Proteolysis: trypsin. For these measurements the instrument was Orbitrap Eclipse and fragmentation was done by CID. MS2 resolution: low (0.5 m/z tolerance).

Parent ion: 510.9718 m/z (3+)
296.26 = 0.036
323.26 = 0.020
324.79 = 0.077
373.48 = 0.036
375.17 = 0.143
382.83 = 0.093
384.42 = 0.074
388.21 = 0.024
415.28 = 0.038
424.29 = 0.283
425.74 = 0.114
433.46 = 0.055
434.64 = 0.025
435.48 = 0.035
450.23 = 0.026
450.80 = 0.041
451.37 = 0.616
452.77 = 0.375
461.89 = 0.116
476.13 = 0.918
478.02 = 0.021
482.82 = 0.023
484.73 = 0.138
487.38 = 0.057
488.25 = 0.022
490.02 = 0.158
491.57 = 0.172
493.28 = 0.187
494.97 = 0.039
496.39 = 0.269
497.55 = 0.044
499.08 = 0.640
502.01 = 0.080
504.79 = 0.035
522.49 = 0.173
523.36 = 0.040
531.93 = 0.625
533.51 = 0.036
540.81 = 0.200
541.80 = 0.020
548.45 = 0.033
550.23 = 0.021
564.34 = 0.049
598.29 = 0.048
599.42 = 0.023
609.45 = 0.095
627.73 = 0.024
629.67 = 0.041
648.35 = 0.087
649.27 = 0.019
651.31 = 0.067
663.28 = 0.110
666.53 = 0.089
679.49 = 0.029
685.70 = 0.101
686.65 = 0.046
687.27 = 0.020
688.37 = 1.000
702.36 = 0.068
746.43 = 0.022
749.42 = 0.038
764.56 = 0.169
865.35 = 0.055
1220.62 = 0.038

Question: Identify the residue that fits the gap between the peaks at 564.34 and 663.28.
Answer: The residue mass of valine (V) is 99.07, which matches the gap of 98.94.

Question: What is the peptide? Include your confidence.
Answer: (tmtpro)-STAVTTGSAK(tmtpro) - 99%

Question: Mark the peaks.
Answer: y1+ 451.37; y2+ 522.49; y3+ 609.45; y4+ 666.53; y5++ 384.42; y7++ 484.73; b2+ 493.28; b3+ 564.34; b4+ 663.28; b5+ 764.56; b5++ 382.83; b7++ 461.89; b9++ 540.81; y4-H2O+ 648.35; y6-H2O++ 425.74; b6-H2O++ 424.29; b7-H2O++ 452.77; b8-H2O++ 496.39; b9-H2O++ 531.93; y2+ iso1 523.36; y4-H2O+ iso1 649.27

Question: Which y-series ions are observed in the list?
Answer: y1, y2, y3, y4, y5 and y7.

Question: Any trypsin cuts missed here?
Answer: No.

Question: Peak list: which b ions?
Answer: b2, b3, b4, b5, b7 and b9.

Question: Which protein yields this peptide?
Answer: RNA-binding protein Raly (Raly, Q64012), residues 170 to 179.